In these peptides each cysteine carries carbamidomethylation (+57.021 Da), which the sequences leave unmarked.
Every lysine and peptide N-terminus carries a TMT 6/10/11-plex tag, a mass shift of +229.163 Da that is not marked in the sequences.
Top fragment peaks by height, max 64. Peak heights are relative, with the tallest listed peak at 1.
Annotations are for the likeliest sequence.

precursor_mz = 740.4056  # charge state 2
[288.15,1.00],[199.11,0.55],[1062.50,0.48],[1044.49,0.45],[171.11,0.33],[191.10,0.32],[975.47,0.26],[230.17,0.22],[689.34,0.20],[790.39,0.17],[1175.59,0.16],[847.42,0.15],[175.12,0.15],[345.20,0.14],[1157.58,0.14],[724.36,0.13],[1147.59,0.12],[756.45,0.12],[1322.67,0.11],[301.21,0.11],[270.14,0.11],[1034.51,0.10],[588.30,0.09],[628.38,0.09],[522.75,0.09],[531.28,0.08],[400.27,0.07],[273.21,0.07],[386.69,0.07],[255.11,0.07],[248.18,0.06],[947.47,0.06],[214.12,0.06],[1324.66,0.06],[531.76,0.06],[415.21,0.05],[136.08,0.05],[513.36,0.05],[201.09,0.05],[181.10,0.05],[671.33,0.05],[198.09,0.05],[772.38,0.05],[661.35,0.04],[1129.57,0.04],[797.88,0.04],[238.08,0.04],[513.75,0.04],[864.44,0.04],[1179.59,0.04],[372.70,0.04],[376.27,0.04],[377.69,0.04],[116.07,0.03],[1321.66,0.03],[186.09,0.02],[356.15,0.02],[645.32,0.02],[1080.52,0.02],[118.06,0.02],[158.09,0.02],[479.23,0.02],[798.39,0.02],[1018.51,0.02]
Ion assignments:
* 175.12 = y1 +R
* 724.36 = y6
* 1080.52 = y9 +LQD
* 1179.59 = y10 +V
* 301.21 = b1 +A
* 400.27 = b2 +V
* 513.36 = b3 +L
* 756.45 = b5 +QD
* 158.09 = y1-NH3
* 1062.50 = y9-H2O
* 531.76 = y9-H2O²⁺
* 273.21 = a1
* 136.08 = imm(Y)
* 230.17 = tag ion
Match: AVLQDVASYER
Confidence: very strong
Mods: only the fixed ones
Elemental formula: C62[13C]4H107N16[15N]O21
Calculated mass: 1478.7932 Da
Precursor error: +2.3 ppm
Intensity explained: 21%
Bonds covered: 5 of 10
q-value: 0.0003

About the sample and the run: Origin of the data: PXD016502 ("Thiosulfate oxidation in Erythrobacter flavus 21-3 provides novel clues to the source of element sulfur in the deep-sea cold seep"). Material from Qipengyuania flava was analysed. Sample conditions: strain: 21-3; genome: CP032228; material: cells; genotype: wild type; medium: 2216E marine broth in artificial seawater. Proteolysis was carried out with trypsin. Data were collected with HCD fragmentation on Q Exactive Plus.